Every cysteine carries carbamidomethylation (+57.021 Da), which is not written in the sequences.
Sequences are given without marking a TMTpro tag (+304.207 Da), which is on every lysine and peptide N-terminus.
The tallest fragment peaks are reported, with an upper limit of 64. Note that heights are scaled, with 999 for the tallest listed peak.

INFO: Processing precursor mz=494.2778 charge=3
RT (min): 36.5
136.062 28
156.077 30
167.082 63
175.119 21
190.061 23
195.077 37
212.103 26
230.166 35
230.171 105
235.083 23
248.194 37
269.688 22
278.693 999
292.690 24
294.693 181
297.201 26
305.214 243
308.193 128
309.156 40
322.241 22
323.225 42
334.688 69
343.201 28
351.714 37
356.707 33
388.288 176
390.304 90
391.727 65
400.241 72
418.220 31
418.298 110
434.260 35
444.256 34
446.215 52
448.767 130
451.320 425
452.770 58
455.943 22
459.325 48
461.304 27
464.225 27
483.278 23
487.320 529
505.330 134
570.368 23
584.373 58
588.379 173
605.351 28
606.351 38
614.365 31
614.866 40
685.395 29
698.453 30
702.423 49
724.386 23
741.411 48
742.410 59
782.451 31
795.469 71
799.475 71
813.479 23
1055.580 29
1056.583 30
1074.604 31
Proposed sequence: LS(ph)PPNHK
Match probability: 99%
Elemental formula: C51[13C]14H108N13[15N]4O19P
Calculated monoisotopic mass: 1479.8096 Da
Bonds covered: 6 of 6
From protein: Ly6g6f protein (Ly6g6f, B2RXM6)
Residues: 292-298
Species: Mus musculus
Marked peaks: b2-H3PO4 = 487.320, y1 = 451.320, intact tag = 305.214, y2^2 = 294.693, y2 = 588.379, y5^2 = 448.767, b1 = 418.298, a1 = 390.304, y4^2 = 400.241, b5-H3PO4 = 795.469, y4 = 799.475, y4-NH3^2 = 391.727, b3-H3PO4 = 584.373, int PPNH = 446.215, y3 = 702.423, int PPN = 309.156, y3^2 = 351.714, y4-NH3 = 782.451, y3-NH3 = 685.395, y3-NH3^2 = 343.201, int PN = 212.103, y6-H3PO4^2 = 483.278, y2-H2O = 570.368

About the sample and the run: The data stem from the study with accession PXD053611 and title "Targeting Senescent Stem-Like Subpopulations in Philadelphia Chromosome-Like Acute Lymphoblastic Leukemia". The analysed material came from Mus musculus. Cells were lysed, digested, desalted and labelled with TMT16, then pooled. The pool was separated by high-pH HPLC into 40 fractions concatenated to 20. Phosphopeptides were enriched with TiO2 and analysed on a Q Exactive HF. Recorded for this sample: run type: fraction series; material: leukemia cells from xenograft; health: CRLF2-rearranged Ph-like B-cell acute lymphoblastic leukemia; treatment: ruxolitinib in vivo; extract: TiO2 phosphopeptide enrichment; mixed channels: ruxolitinib 0, 3, 7, 28, 56 days in two xenograft models; fraction: 8. Digestion: trypsin. The mass spectrometer used was Q Exactive HF, with HCD as the fragmentation method.